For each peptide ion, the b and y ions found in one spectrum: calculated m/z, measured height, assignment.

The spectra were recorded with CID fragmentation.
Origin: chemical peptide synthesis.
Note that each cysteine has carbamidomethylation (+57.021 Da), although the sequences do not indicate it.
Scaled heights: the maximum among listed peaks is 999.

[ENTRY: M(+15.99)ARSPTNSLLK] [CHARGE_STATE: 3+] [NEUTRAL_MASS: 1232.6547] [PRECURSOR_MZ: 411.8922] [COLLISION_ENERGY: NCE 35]
#M/Z  Relative  assignment
675.404  48  y6
574.356  380  y5
544.282  285  b10++
508.298  143  y9++
462.213  48  b4
460.313  190  y4
431.198  48  b8++
387.682  48  b7++
386.732  95  y7++
375.181  999  b3
373.281  48  y3
330.660  238  b6++
147.113  48  y1

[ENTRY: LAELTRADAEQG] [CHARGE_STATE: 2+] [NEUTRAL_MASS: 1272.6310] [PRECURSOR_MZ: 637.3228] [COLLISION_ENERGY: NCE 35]
#M/Z  Relative  assignment
1089.517  50  y10
1070.548  440  b10
960.474  60  y9
941.505  320  b9
870.468  270  b8
847.390  110  y8
755.441  120  b7
746.343  70  y7
684.404  130  b6
599.807  999  b11++
590.242  190  y6
580.781  10  y11++
545.262  90  y10++
535.777  140  b10++
528.303  40  b5
519.205  40  y5
471.256  20  b9++
427.255  50  b4
404.178  60  y4
333.140  50  y3
314.171  60  b3
204.098  70  y2
185.128  10  b2

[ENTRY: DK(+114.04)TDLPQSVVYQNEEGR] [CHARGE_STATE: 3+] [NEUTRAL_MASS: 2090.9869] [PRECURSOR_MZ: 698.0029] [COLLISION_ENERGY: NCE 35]
#M/Z  Relative  assignment
1360.674  20  b11
1197.611  160  b10
1180.559  50  y10
1098.543  210  b9
1093.527  60  y9
999.474  50  b8
994.459  609  y8
959.445  50  b16++
930.934  290  b15++
912.442  50  b7
895.390  999  y7
867.918  130  y15++
866.413  110  b14++
817.394  40  y14++
801.892  130  b13++
784.384  40  b6
759.881  80  y13++
744.870  250  b12++
732.327  390  y6
703.339  20  y12++
687.331  470  b5
680.841  440  b11++
654.813  30  y11++
604.269  519  y5
599.309  979  b10++
590.783  350  y10++
574.247  60  b4
549.775  480  b9++
547.267  60  y9++
500.241  70  b8++
497.733  190  y8++
490.226  140  y4
459.220  30  b3
456.725  50  b7++
448.199  300  y7++
366.667  60  y6++
361.183  110  y3
358.172  60  b2
344.169  10  b5++
232.140  60  y2

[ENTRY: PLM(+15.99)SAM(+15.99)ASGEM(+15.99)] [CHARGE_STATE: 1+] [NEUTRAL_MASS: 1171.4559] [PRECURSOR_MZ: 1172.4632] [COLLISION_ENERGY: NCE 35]
#M/Z  Relative  assignment
1075.410  10  y10
1007.417  999  b10
962.326  110  y9
878.375  30  b9
821.353  290  b8
815.291  140  y8
734.321  430  b7
728.259  80  y7
663.284  170  b6
657.222  240  y6
516.249  30  b5
510.186  40  y5
445.212  30  b4
439.149  20  y4
358.180  120  b3

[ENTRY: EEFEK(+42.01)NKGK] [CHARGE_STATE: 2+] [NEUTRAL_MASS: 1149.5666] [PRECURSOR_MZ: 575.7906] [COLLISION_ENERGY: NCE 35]
#M/Z  Relative  assignment
1021.531  60  y8
1004.468  180  b8
947.447  40  b7
892.489  310  y7
819.352  20  b6
745.420  210  y6
705.309  50  b5
616.378  310  y5
535.203  90  b4
511.269  300  y8++
502.738  160  b8++
474.227  30  b7++
446.748  999  y7++
446.272  200  y4
410.180  10  b6++
406.161  40  b3
373.214  40  y6++
353.158  10  b5++
332.229  60  y3
308.692  10  y5++
259.092  80  b2
204.134  100  y2

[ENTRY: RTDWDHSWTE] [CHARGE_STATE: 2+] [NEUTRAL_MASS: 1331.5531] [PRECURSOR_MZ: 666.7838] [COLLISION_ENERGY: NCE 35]
#M/Z  Relative  assignment
1185.507  65  b9
1084.459  164  b8
1075.412  16  y8
960.385  164  y7
898.380  426  b7
811.348  540  b6
774.305  82  y6
674.289  311  b5
659.278  82  y5
593.257  999  b9++
559.262  131  b4
542.733  475  b8++
538.209  49  y8++
522.219  82  y4
480.696  33  y7++
449.694  491  b7++
435.187  98  y3
406.178  147  b6++
387.656  33  y6++
373.183  279  b3
330.143  16  y5++
258.156  33  b2
249.108  115  y2